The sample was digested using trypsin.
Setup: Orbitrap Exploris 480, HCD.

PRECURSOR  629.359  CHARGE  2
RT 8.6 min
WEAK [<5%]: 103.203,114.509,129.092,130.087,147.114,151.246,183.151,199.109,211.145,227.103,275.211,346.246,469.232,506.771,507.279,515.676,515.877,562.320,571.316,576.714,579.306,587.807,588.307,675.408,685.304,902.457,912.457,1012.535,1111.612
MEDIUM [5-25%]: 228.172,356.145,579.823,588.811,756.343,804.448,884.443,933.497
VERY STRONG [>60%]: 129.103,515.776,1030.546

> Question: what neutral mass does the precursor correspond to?
(m/z − 1.00728) × 2 = 1256.703 Da.

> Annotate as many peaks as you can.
{"147.114": "y1+", "275.211": "y2+", "346.246": "y3+", "562.320": "y5+", "675.408": "y6+", "804.448": "y7+", "933.497": "y8+", "1030.546": "y9+", "515.776": "y9++", "579.823": "y10++", "228.172": "b2+", "912.457": "b8+", "1111.612": "b10+", "129.103": "y1-H2O+", "130.087": "y1-NH3+", "1012.535": "y9-H2O+", "506.771": "y9-H2O++", "571.316": "y10-NH3++", "211.145": "b2-NH3+", "199.109": "int(PE-CO)", "227.103": "int(PE)", "356.145": "int(PEE)", "469.232": "int(PEEI)", "685.304": "int(PEEISE)"}

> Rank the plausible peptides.
VKPEEISEAKK, near certain, 99%

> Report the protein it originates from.
Histidinol dehydrogenase (hisD, A0A1M6IUS5, Desulfofundulus thermosubterraneus), residues 64 to 74.

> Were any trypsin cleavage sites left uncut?
1; cleavage was missed after K10.

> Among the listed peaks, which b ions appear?
b2, b8 and b10.